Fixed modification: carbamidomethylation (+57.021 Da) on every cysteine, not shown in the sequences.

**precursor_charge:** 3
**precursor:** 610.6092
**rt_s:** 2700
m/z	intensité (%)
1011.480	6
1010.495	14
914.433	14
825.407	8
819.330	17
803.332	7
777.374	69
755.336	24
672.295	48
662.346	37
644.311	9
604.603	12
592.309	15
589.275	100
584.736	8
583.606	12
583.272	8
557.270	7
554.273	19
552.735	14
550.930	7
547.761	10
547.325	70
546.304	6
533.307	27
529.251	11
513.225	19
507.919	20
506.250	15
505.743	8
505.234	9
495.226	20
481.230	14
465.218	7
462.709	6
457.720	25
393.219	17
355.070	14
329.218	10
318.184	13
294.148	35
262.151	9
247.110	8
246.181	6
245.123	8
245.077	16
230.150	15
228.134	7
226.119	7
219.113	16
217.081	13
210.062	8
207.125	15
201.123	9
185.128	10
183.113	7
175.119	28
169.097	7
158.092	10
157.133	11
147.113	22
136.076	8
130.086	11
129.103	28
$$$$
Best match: DEVRGDM(+15.99)PHDEGTLSR (99%)
Modifications: oxidation on M7 | Monoisotopic mass: 1828.8010 Da | Explained intensity: 46% | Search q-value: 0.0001 | Protein: Calponin-like protein OV9M (clik-1, Q23050)
Assignments:
175.119 y1
262.151 y2
533.307 y5
662.346 y6
777.374 y7
914.433 y8
457.720 y8 2+
1011.480 y9
506.250 y9 2+
529.251 y14 3+
245.077 b2
557.270 b5
672.295 b6
819.330 b7
584.736 b10 2+
158.092 y1-NH3
245.123 y2-NH3
755.336 b7-CH4SO
217.081 a2
589.275 p-CH4SO 3+
604.603 p-H2O 3+

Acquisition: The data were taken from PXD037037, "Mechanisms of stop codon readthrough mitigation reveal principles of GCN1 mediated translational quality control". Species listed for the study: Caenorhabditis elegans and Homo sapiens. Digestion of the proteins employed trypsin. Acquisition details: instrument Q Exactive HF, fragmentation HCD.